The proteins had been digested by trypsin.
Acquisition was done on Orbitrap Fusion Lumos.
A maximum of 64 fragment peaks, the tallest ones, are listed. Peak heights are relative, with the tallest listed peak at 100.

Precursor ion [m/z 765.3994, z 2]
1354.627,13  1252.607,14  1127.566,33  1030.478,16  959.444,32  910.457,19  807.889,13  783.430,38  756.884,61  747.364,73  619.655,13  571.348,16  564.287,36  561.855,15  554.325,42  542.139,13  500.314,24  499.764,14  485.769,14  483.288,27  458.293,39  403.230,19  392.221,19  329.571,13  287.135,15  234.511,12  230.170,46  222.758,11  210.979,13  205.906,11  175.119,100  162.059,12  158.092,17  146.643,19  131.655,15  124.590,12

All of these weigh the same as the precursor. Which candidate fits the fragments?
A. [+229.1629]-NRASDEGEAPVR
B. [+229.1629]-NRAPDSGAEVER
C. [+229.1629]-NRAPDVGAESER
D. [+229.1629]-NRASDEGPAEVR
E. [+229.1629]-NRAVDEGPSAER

B, which is [+229.1629]-NRAPDSGAEVER. Number of matched b and y ions: 5 for A, 11 for B, 7 for C, 8 for D and 5 for E.

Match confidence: 99%
Fragment matches:
y1-17: 158.092
y1: 175.119
intact tag: 230.170
y2-17: 287.135
y3: 403.230
b2-17: 483.288
b8^2: 499.764
b2: 500.314
b3-17: 554.325
b9^2: 564.287
b3: 571.348
y7: 747.364
precursor-17^2: 756.884
b5: 783.430
b7-17: 910.457
y9: 959.444
y10: 1030.478
b9: 1127.566